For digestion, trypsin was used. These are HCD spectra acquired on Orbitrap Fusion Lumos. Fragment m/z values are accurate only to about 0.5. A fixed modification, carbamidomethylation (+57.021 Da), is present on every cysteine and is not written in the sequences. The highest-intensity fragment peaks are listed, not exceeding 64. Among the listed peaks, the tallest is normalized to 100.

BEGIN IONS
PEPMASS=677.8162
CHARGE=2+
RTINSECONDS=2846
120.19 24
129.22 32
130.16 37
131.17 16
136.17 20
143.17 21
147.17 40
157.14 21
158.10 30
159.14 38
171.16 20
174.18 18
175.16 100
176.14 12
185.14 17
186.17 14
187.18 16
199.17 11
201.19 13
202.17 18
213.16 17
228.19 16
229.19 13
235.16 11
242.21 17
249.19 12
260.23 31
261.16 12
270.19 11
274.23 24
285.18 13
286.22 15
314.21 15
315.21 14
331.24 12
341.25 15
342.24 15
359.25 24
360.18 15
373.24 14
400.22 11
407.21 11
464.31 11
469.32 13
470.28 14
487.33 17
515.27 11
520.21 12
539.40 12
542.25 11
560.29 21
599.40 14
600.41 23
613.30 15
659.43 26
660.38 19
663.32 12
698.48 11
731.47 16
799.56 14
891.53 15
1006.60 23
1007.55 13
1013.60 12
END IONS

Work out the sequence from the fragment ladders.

Taking the precursor at m/z 677.8162 with its charge of 2+, we get a neutral mass of 1353.618 Da.

Take water plus a proton (19.018) as the start and read the y series from the C-terminus:
y1 147.17: +128.15 = K/Q
y2 260.23: +113.06 = L/I
y3 359.25: +99.02 = V
y4 487.33: +128.08 = K/Q
y5 600.41: +113.08 = L/I
y6 731.47: +131.06 = M
y7 891.53: +160.06 = C(+57.02)
y8 1006.60: +115.07 = D
Gap from the last y ion to MH+: 348.03 = a gap, not read here

b ladder as read from the N-terminus, with a proton (1.007) as the base:
b2 202.17: +201.16 = a gap, perhaps N + S
b4 464.31: +262.14 = a gap, perhaps D + F, or D + M(+15.99), or M + M, or V + Y

Joining the ladders at b 202.17 and y 1006.60: 146.86 = perhaps F, or M(+15.99)

What the steps support is (201.16 Da)(146.86 Da)DCML(K/Q)VL(K/Q); they leave the rest open. Each L may be isoleucine.

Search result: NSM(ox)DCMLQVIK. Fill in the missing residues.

The gap of 201.16 is NS, calculated 201.075.
The gap of 146.86 is M(ox), calculated 147.035.
Its calculated mass is 1353.609 Da, and the precursor gives 1353.618.

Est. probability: 99%
Identified fragments:
147.17	y1
260.23	y2
359.25	y3
487.33	y4
600.41	y5
731.47	y6
891.53	y7
1006.60	y8
202.17	b2
464.31	b4
129.22	y1-H2O
130.16	y1-NH3
242.21	y2-H2O
341.25	y3-H2O
469.32	y4-H2O
470.28	y4-NH3
185.14	b2-NH3
174.18	a2
1007.55	y8 13C